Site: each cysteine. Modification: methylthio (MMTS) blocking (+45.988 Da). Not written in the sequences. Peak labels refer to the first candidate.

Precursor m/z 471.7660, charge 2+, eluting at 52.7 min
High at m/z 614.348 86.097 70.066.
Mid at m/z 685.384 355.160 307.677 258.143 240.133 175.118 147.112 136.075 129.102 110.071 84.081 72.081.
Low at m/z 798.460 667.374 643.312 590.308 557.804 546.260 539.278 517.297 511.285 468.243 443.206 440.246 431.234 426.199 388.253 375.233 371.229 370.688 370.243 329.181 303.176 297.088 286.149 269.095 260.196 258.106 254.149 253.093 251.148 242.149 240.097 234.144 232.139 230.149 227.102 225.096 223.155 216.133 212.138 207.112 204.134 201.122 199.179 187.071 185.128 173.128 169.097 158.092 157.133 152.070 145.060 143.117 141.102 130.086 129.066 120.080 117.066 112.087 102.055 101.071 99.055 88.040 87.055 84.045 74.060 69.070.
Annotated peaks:
  147.11 y1 +K
  260.20 y2 +I
  388.25 y3 +Q
  517.30 y4 +E
  614.35 y5 +P
  307.68 y5(2+)
  685.38 y6 +A
  798.46 y7 +I
  145.06 b2 +GS
  258.14 b3 +I
  329.18 b4 +A
  129.10 y1-H2O
  130.09 y1-NH3
  370.24 y3-H2O
  371.23 y3-NH3
  667.37 y6-H2O
  240.13 b3-H2O
  117.07 a2
  230.15 a3
  141.10 internal AP-CO
  157.13 internal IA-CO
  169.10 internal AP
  173.13 internal SI-CO
  185.13 internal IA
  201.12 internal SI
  227.10 internal PE
  240.10 internal EQ-H2O
  242.15 internal QI
  258.11 internal EQ
  355.16 internal PEQ
  426.20 internal APEQ
  468.24 internal PEQI
  70.07 immonium P
  84.05 immonium E-H2O
  84.08 immonium K-NH3
  86.10 immonium L/I
  101.07 immonium Q
  102.06 immonium E
Candidate sequences: {"GSIAPEQIK": "confident"}
PTMs: none | Calculated monoisotopic mass: 941.5182 Da | Precursor mass error: -0.8 ppm | Share of listed intensity explained: 73% | Cleavages seen: 7 of 8 | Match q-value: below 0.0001 | Source protein: Nucleoporin NUP157 (NUP157, P40064) | Protein's organism: Saccharomyces cerevisiae | Order not shown by the fragments: G1-S2

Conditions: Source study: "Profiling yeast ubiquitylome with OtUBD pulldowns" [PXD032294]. The sample is from Saccharomyces cerevisiae. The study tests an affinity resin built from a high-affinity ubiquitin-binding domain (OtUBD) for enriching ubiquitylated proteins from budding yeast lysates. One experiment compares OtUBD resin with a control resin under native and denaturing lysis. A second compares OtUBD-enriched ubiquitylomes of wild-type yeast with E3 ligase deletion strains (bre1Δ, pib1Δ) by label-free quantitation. Proteins were cut into peptides with trypsin. MS/MS acquired on Q Exactive.